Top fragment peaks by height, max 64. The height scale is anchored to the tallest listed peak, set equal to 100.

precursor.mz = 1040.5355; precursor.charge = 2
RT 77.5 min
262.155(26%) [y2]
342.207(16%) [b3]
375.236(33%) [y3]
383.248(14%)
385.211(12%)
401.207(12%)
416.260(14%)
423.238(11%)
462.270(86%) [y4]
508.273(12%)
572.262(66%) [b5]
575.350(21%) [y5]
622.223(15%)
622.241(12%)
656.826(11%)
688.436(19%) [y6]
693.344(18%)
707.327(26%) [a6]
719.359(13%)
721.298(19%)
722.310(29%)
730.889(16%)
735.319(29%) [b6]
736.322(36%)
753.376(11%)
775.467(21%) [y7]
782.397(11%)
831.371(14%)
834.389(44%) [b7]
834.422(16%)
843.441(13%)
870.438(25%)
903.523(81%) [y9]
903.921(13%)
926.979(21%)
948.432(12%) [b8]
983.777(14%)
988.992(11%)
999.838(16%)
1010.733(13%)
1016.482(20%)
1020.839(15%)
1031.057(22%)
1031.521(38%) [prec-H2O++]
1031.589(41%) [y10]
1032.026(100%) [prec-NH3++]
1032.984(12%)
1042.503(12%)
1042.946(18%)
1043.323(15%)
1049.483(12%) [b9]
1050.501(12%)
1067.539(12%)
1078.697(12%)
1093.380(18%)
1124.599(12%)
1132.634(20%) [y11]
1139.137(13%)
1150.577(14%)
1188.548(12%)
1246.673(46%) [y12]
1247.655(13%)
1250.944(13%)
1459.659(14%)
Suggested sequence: DLLDDYVNTQGASLLSLSR 0.99
PTMs: none; Molecular formula: C89H146N24O33; Mass error: +3.9 ppm; Matched intensity: 52%; Cleavages seen: 13 of 18; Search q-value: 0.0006; Taxon: Bos taurus; Observed mass: 2079.056 Da; Peptide ends: one end was not made by the enzyme; Order not fixed by the main ion series: D1-L3, G11-A12, S18-R19

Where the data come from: The sample under study is from Bos taurus. Conditions of this sample: material: feces; setting: rewilded free-ranging herd, forest and coastal foraging; extract: microbial cell protein, in-gel tryptic digest. The digest was prepared with trypsin. MS used: timsTOF Pro.